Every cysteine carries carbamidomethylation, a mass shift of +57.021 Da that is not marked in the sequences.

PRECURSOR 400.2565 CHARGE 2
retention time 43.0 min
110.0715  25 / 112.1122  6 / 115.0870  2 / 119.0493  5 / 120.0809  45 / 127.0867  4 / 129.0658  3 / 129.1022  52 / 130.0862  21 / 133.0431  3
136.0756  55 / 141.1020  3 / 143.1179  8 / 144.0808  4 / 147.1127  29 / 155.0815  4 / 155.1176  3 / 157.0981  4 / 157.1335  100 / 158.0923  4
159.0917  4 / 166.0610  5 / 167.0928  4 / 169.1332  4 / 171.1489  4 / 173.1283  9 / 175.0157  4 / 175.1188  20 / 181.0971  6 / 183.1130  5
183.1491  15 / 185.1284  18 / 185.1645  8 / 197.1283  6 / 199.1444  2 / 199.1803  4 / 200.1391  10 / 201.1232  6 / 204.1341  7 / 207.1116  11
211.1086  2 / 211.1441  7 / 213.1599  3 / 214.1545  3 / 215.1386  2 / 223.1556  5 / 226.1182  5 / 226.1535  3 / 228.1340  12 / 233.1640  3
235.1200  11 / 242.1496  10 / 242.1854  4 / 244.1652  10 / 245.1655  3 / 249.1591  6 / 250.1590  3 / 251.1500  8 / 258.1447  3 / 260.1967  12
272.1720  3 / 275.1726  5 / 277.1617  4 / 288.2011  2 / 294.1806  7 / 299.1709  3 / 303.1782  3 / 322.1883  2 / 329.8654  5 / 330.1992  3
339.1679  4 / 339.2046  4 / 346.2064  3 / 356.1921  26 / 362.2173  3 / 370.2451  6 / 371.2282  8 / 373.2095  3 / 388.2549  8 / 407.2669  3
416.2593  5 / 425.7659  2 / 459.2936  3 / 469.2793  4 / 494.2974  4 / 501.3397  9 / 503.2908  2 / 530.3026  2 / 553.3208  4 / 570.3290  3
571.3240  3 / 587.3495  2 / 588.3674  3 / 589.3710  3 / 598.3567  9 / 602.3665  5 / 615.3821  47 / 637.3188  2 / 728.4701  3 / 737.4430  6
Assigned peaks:
y1-H2O: 129.1022
y1-NH3: 130.0862
y1: 147.1127
a2: 157.1335
b2: 185.1284
y2-H2O: 242.1854
y2: 260.1967
b3: 299.1709
internal-NLQ: 356.1921
y3-H2O: 370.2451
y3-NH3: 371.2282
y3: 388.2549
internal-INLQ: 469.2793
y4: 501.3397
y5-NH3: 598.3567
y5: 615.3821
y6: 728.4701
Leading candidate: AINLQIK - very high
Molecular formula: C36H66N10O10
Precursor error: +2.6 ppm
Intensity explained: 41%
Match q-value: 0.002
Protein match: Plexin-A2 (PLXNA2, O75051)
Residues: 362-368
Protein's organism: Homo sapiens
Observed mass: 798.498 Da

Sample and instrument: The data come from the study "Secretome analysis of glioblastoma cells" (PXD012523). Taxonomy: Homo sapiens. Conditions of this sample: strain: LN308 glioblastoma cell line; material: conditioned medium (secretome); medium: serum-free DMEM; extract: ethanol-precipitated proteins, tryptic digest. Proteins were subjected to digestion with trypsin. Spectra from Q Exactive, fragmentation method HCD.